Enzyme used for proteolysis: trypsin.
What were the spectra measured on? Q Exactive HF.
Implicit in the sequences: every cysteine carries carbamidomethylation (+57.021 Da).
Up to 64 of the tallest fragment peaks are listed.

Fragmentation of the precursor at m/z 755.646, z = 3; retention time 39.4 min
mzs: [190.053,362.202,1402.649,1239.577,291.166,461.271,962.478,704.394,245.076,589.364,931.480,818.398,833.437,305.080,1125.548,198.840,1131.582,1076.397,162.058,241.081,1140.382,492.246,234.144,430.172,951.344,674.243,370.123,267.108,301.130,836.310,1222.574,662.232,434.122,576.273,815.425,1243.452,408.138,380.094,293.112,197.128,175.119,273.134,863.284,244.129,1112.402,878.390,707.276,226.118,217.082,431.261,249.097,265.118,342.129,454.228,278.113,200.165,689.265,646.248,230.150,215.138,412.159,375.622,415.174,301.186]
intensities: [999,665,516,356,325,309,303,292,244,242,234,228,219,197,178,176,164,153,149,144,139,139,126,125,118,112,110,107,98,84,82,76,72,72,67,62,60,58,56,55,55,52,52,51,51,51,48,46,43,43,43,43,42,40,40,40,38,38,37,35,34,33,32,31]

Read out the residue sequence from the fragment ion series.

The precursor sits at m/z 755.646 with charge 3+, so the neutral mass is 2263.916 Da.

y-ion ladder, read starting at the C-terminus, from H2O plus a proton (19.018):
y2 234.144: +215.126 = a gap that could be K + S
y3 291.166: +57.022 = G
y4 362.202: +71.036 = A
y5 461.271: +99.069 = V
y6 589.364: +128.093 = K
y7 704.394: +115.030 = D
y8 833.437: +129.043 = E
y9 962.478: +129.041 = E
y10 1125.548: +163.070 = Y
y11 1239.577: +114.029 = N
y12 1402.649: +163.072 = Y
From the end of the y ladder to the whole peptide (MH+): 862.27 = an unassigned stretch

b ladder (N-terminus first), start = proton (1.007):
b1 190.053: +189.046 = M(+15.99) with the terminal +42.01
b2 305.080: +115.027 = D
b3 434.122: +129.042 = E
b 863.284: +429.162 = an unassigned stretch
b 1140.382: +277.098 = a gap that could be N + Y

Result: [+42.0106]-M[+15.9949]DE[gap 429.162]YNYEEDKVAG[gap 215.126], incomplete where a mass is shown.

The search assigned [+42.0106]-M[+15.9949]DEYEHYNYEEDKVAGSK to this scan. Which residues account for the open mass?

YEH weighs 429.165, for the gap of 429.162.
SK weighs 215.127, for the gap of 215.126.
Calculated mass 2263.922 Da; observed 2263.916 Da.

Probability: 99%
Labelled peaks: 190.053 (b1), 362.202 (y4), 1402.649 (y12), 1239.577 (y11), 291.166 (y3), 461.271 (y5), 962.478 (y9), 704.394 (y7), 245.076 (int DE), 589.364 (y6), 833.437 (y8), 305.080 (b2), 1125.548 (y10), 1076.397 (b8-CH4SO), 162.058 (a1), 241.081 (b2-CH4SO), 1140.382 (b8), 234.144 (y2), 430.172 (int YEH), 370.123 (b3-CH4SO), 267.108 (int EH), 301.130 (int HY), 662.232 (b5-CH4SO), 434.122 (b3), 815.425 (y8-H2O), 408.138 (int DEY), 293.112 (int EY), 273.134 (int HY-CO), 863.284 (b6), 244.129 (int DK), 1112.402 (a8), 217.082 (int DE-CO), 249.097 (int EH-H2O), 265.118 (int EY-CO), 278.113 (int YN), 412.159 (int YEH-H2O), 415.174 (int HYN)